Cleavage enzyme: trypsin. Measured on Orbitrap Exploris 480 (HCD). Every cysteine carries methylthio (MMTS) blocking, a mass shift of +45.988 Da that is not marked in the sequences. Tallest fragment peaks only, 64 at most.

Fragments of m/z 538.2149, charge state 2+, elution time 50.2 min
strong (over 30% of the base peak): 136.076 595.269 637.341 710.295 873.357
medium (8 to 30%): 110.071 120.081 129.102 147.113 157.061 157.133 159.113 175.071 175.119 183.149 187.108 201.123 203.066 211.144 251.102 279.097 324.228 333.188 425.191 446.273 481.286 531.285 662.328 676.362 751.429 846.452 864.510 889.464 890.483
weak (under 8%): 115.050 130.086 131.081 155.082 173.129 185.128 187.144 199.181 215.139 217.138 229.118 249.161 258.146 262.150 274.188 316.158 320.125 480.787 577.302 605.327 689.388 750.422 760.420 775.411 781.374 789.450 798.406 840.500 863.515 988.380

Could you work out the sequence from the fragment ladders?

The neutral mass is 1074.415 Da for the 2+ precursor at m/z 538.2149.

y series, reading in from the C-terminus, initial value water plus a proton (19.018):
y1 175.119: +156.101 = R
y2 262.150: +87.031 = S
y3 333.188: +71.038 = A
y4 446.273: +113.085 = L/I
y5 595.269: +148.996 = C(+45.99)
y6 710.295: +115.026 = D
y7 873.357: +163.062 = Y
y8 988.380: +115.023 = D
Step from the last y ion to MH+: 87.04 = S

The peptide assignment is SDYDCIASR, for which the calculated mass is 1074.411 Da. The masses do not tell L from I, so that choice is not read from the ladders.

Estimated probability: 0.99
Assignments: y1 at 175.119, y2 at 262.150, y3 at 333.188, y4 at 446.273, y5 at 595.269, y6 at 710.295, y7 at 873.357, y8 at 988.380, b2 at 203.066, y3-NH3 at 316.158, a2 at 175.071, int(IA-CO) at 157.133, int(IA) at 185.128, int(DY-CO) at 251.102, int(DY) at 279.097, immonium Y at 136.076